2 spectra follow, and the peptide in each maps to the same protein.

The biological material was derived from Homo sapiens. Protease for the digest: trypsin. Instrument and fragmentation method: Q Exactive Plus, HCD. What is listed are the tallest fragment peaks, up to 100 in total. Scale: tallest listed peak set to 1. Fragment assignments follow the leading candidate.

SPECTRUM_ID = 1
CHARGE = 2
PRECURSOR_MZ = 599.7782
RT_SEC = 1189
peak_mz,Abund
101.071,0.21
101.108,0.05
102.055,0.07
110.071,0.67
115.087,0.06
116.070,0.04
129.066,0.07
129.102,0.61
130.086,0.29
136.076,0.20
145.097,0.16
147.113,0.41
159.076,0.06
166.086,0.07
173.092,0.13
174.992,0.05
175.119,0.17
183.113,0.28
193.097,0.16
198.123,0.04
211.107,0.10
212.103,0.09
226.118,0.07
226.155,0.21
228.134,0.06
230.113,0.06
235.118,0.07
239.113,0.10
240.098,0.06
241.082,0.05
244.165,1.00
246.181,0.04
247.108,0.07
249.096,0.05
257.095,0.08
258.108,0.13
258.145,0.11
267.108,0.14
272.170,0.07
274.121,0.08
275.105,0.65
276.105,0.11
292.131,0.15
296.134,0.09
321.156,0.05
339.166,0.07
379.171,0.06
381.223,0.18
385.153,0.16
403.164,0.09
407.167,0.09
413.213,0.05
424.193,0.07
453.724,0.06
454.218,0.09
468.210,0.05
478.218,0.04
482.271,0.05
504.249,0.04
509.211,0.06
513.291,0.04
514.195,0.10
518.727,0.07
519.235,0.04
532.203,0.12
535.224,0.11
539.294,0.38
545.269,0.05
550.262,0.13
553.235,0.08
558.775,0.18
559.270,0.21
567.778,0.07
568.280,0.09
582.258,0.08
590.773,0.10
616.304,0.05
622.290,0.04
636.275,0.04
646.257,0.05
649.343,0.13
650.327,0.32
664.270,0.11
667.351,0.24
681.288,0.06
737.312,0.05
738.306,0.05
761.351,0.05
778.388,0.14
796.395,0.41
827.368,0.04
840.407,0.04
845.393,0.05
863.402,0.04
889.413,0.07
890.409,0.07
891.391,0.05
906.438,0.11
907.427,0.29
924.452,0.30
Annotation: y1 = 147.113, y2 = 244.165, y3 = 381.223, y4 = 482.271, y5 = 539.294, y6 = 667.351, y7 = 796.395, y8 = 924.452, b2 = 275.105, b3 = 403.164, b4 = 532.203, y1-H2O = 129.102, y1-NH3 = 130.086, y2-H2O = 226.155, y6-H2O = 649.343, y6-NH3 = 650.327, y7-H2O = 778.388, y8-H2O = 906.438, y8-NH3 = 907.427, y8-H2O++ = 453.724, y8-NH3++ = 454.218, b2-CH4SO = 211.107, b2-H2O = 257.095, b3-CH4SO = 339.166, b3-H2O = 385.153, b4-CH4SO = 468.210, b4-H2O = 514.195, b8-CH4SO = 891.391, a2 = 247.108, parent-CH4SO++ = 567.778, parent-H2O++ = 590.773, internal GT = 159.076, internal QE-CO = 230.113, internal HP = 235.118, internal TH = 239.113, internal QE-H2O = 240.098, internal QE = 258.108, internal GTH = 296.134, internal QGTH = 424.193, Imm-Q = 101.071, Imm-K = 101.108, Imm-E = 102.055, Imm-H = 110.071, parent-CH4SO++ isotope = 568.280
Possible identities:
1. [Formyl]-VM[Oxidation]QEQGTHPK | 90%

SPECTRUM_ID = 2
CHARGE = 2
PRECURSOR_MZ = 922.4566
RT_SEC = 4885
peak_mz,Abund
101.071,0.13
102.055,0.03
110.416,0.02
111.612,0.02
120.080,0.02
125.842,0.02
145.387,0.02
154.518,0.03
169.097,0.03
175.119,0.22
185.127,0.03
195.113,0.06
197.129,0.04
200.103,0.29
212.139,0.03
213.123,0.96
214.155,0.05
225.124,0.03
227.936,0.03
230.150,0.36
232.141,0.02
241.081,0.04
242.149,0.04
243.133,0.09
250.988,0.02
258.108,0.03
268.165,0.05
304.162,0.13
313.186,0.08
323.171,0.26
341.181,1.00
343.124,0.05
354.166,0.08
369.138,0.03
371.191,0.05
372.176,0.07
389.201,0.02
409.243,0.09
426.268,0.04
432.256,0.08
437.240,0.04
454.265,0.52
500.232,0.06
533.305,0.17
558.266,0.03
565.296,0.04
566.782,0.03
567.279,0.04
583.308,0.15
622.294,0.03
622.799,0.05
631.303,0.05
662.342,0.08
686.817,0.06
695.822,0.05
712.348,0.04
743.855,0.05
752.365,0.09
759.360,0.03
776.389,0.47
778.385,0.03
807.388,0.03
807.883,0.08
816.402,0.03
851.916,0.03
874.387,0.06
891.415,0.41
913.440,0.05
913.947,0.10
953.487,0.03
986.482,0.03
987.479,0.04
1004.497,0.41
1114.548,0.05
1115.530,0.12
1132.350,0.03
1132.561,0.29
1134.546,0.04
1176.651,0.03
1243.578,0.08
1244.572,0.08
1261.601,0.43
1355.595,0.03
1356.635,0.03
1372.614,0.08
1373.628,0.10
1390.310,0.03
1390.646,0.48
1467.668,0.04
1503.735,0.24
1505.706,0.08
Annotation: y1 = 175.119, y2 = 304.162, y3 = 432.256, y4 = 533.305, y5 = 662.342, y6 = 776.389, y7 = 891.415, y8 = 1004.497, y9 = 1132.561, y9++ = 566.782, y10 = 1261.601, y10++ = 631.303, y11 = 1390.646, y11++ = 695.822, y12 = 1503.735, y12++ = 752.365, y13++ = 816.402, y14++ = 851.916, b2 = 213.123, b3 = 341.181, b4 = 454.265, b5 = 583.308, b6 = 712.348, b8 = 953.487, y6-NH3 = 759.360, y7-NH3 = 874.387, y8-H2O = 986.482, y8-NH3 = 987.479, y9-H2O = 1114.548, y9-NH3 = 1115.530, y9-NH3++ = 558.266, y10-H2O = 1243.578, y10-NH3 = 1244.572, y10-H2O++ = 622.294, y11-NH3 = 1373.628, y11-H2O++ = 686.817, y12-NH3++ = 743.855, y13-H2O++ = 807.388, y13-NH3++ = 807.883, b2-H2O = 195.113, b3-H2O = 323.171, b4-NH3 = 437.240, b5-H2O = 565.296, a2 = 185.127, a3 = 313.186, a4 = 426.268, parent-H2O++ = 913.440, parent-NH3++ = 913.947, internal AQ = 200.103, internal TK-H2O = 212.139, internal QL-CO = 214.155, internal LE-H2O = 225.124, internal TK = 230.150, internal QL = 242.149, internal LE = 243.133, internal EQ = 258.108, internal LEE-H2O = 354.166, internal QLE = 371.191, internal LEE = 372.176, internal QLEE = 500.232, Imm-Q = 101.071, Imm-E = 102.055, y9++ isotope = 567.279
Possible identities:
1. [Formyl]-IAQLEEQLDNETKER | 85%
2. another sequence or form | 15%

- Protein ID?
  Myosin-9 (MYH9, P35579).